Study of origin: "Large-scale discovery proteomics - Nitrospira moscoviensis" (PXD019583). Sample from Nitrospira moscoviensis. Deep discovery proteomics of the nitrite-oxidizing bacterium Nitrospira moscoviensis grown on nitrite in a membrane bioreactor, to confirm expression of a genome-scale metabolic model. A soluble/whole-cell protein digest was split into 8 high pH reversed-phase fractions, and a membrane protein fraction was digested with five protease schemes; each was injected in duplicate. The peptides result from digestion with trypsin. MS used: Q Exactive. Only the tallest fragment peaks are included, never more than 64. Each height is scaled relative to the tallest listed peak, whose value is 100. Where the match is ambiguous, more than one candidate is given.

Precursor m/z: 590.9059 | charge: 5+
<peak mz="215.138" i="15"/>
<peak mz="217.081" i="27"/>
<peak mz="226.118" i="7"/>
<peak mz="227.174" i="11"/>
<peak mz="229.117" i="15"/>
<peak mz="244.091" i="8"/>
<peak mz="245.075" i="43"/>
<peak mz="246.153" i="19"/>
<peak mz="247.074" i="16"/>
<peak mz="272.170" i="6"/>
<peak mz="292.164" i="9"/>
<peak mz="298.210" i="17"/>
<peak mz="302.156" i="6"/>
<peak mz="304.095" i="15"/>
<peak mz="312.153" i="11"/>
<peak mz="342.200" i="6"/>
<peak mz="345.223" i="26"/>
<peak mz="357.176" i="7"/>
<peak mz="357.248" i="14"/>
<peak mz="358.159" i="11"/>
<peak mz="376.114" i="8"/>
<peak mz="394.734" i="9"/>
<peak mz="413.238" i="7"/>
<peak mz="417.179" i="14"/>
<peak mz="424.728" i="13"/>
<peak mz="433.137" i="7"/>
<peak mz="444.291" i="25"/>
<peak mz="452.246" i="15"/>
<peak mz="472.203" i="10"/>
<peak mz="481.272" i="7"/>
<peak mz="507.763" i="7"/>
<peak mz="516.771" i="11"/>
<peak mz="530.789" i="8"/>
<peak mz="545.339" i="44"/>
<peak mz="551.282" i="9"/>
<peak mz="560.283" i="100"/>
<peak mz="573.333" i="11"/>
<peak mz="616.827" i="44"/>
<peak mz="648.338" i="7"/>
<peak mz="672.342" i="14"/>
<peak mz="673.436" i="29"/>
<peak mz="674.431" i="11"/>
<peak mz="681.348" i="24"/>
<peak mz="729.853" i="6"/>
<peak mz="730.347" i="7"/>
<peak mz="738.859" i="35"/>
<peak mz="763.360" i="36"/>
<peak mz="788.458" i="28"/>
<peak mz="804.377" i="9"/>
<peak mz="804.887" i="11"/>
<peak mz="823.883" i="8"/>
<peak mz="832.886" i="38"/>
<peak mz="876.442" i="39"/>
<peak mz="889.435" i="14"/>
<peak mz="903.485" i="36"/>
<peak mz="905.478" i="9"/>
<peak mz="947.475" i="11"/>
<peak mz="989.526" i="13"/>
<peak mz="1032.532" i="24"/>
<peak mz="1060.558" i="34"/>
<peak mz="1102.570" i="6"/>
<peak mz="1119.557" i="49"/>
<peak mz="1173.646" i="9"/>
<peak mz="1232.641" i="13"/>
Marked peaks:
246.15,y2 +AR
345.22,y3 +V
444.29,y4 +V
545.34,y5 +T
673.44,y6 +K
788.46,y7 +D
394.73,y7 2+
903.49,y8 +D
452.25,y8 2+
1032.53,y9 +E
516.77,y9 2+
1119.56,y10 +S
560.28,y10 2+
1232.64,y11 +L
616.83,y11 2+
681.35,y12 2+ +E
738.86,y13 2+ +D
804.38,y14 2+ +M
832.89,y15 2+ +G
889.44,y16 2+ +L
292.16,b2 +YK
648.34,b5 +DLQ
763.36,b6 +D
876.44,b7 +I
989.53,b8 +I
1060.56,b9 +A
530.79,b9 2+
1173.65,b10 +I
507.76,y9-H2O 2+
551.28,y10-H2O 2+
672.34,y12-H2O 2+
729.85,y13-H2O 2+
730.35,y13-NH3 2+
823.88,y15-H2O 2+
217.08,int. SE
227.17,int. II
229.12,int. DL
244.09,int. QD
245.08,int. DE
247.07,int. MD
298.21,int. IIA
304.10,int. GMD
342.20,int. DII
357.18,int. DLQ
358.16,int. DEL
376.11,int. MDE
413.24,int. DIIA
417.18,int. LGMD
433.14,int. GMDE
472.20,int. DLQD
Best candidate: YKDLQDIIAILGMDELSEDDKTVVAR
Reliability: confident
Molecular formula: C128H212N32O45S | Calculated monoisotopic mass: 2949.5005 Da | Mass error: -2.5 ppm | Intensity explained: 88% | Cleavages seen: 21 of 25 | Protein match: ATP synthase subunit beta (atpD, A0A0K2G7Z8) | Location: 384-409 | Protein's organism: Nitrospira moscoviensis | Order not fixed by the main ion series: Y1-K2, D3-Q5, A25-R26